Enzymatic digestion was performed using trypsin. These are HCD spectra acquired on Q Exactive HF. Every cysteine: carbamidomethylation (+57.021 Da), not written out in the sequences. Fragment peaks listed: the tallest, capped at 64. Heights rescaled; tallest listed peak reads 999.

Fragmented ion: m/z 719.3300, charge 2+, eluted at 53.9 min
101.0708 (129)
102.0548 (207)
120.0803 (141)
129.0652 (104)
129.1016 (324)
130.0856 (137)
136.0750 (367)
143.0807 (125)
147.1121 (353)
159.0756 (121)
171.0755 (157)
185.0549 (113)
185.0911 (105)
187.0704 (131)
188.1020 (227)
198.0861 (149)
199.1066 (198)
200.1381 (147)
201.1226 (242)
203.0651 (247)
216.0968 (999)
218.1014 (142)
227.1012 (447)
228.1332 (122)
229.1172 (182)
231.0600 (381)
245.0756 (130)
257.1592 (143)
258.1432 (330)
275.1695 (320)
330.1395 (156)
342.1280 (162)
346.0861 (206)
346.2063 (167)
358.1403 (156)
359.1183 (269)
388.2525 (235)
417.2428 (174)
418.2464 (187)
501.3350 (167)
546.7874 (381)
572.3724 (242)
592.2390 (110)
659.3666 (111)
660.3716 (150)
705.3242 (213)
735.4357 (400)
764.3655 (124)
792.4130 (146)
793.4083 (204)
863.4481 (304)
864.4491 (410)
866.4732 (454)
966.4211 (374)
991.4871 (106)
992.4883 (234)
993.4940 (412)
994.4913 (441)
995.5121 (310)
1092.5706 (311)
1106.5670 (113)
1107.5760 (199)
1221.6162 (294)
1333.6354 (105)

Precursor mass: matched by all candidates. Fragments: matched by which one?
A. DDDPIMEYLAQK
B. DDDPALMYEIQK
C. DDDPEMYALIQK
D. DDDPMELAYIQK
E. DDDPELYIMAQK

The answer is C. In terms of matched b and y ions, the counts are 8 for A, 8 for B, 12 for C, 9 for D and 9 for E.

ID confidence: 99%
Fragment matches: y7 (866.4732) | y6 (735.4357) | b2 (231.0600) | y9^2 (546.7874) | imm(Y) (136.0750) | y1 (147.1121) | y2-NH3 (258.1432) | y1-H2O (129.1016) | y2 (275.1695) | y9 (1092.5706) | y8 (995.5121) | a2 (203.0651) | y5 (572.3724) | y3 (388.2525) | int. PEMYAL (705.3242) | imm(E) (102.0548) | b3 (346.0861) | y4 (501.3350) | int. DPE (342.1280) | int. PEM (358.1403) | y2-H2O (257.1592) | y1-NH3 (130.0856) | imm(Q) (101.0708) | int. PEMYA (592.2390)